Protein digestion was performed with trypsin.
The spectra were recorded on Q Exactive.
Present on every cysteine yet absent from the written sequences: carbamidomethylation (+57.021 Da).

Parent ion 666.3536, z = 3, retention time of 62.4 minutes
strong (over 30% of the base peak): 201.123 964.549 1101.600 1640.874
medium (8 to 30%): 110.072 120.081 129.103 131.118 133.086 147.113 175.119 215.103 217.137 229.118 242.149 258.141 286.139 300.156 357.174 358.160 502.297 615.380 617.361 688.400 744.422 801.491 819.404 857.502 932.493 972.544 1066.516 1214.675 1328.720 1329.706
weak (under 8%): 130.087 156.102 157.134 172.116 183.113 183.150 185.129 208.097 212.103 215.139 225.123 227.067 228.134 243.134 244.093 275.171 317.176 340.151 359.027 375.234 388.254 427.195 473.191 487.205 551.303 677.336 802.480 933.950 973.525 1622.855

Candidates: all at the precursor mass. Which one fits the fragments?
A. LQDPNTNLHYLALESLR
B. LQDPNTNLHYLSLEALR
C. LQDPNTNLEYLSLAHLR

(A)
Matching the b and y ions to the spectrum gives 13 for A, 11 for B and 9 for C.

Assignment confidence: near certain, 99%
Fragment assignments: 110.072 [imm H], 175.119 [y1], 225.123 [b2-NH3], 242.149 [b2], 340.151 [b3-NH3], 357.174 [b3], 375.234 [y3], 427.195 [PNTN internal], 551.303 [y9^2], 617.361 [y5], 677.336 [PNTNLH internal], 688.400 [y6], 801.491 [y7], 964.549 [y8], 1101.600 [y9], 1214.675 [y10], 1328.720 [y11], 1622.855 [y14-H2O], 1640.874 [y14]